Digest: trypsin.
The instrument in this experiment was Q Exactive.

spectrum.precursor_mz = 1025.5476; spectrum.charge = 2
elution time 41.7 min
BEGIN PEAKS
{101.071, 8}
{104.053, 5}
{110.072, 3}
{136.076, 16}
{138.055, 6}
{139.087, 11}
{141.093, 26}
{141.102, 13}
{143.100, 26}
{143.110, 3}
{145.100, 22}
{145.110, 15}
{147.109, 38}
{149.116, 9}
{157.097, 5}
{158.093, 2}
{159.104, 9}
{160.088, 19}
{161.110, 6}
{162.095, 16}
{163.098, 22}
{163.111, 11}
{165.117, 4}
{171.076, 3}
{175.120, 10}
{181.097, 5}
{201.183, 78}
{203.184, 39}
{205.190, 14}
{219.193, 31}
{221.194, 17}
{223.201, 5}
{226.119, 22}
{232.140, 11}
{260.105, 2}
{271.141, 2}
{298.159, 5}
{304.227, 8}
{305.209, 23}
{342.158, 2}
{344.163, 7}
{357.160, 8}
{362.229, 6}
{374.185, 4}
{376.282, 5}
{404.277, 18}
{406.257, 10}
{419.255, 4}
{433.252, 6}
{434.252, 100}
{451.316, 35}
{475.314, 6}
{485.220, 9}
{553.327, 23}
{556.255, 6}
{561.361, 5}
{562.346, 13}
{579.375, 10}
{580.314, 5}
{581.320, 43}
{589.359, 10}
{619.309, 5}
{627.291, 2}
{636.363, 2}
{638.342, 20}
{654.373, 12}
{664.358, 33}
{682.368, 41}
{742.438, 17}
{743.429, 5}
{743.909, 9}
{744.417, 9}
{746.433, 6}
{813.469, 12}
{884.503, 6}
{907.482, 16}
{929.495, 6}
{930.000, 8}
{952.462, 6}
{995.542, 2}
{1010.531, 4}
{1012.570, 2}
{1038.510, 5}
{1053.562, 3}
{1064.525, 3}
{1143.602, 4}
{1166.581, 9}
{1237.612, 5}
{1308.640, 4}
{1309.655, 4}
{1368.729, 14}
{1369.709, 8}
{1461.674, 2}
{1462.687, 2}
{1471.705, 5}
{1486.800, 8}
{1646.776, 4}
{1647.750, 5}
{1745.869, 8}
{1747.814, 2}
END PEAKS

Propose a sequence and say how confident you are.
* (+304.21)-EFTPQMQAAYQK(+304.21): near certain

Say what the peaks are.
{"y1": 451.316, "y2": 579.375, "y3": 742.438, "y4": 813.469, "y5": 884.503, "y6": 1012.570, "y7": 1143.602, "y9": 1368.729, "b1": 434.252, "b2": 581.320, "b3": 682.368, "b5": 907.482, "b6": 1038.510, "b7": 1166.581, "b8": 1237.612, "b9": 1308.640, "b10": 1471.705, "y2-18": 561.361, "y2-17": 562.346, "y6-17": 995.542, "b3-18": 664.358, "a1": 406.257, "a2": 553.327, "a3": 654.373, "internal PQMQA": 556.255, "internal PQMQAA": 627.291, "Imm-Q": 101.071, "Imm-M": 104.053, "Imm-Y": 136.076, "tag ion": 305.209, "b9 isotope": 1309.655}

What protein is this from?
Hemoglobin subunit delta (HBD, P02042), residues 122 to 133.

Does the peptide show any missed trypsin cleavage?
None.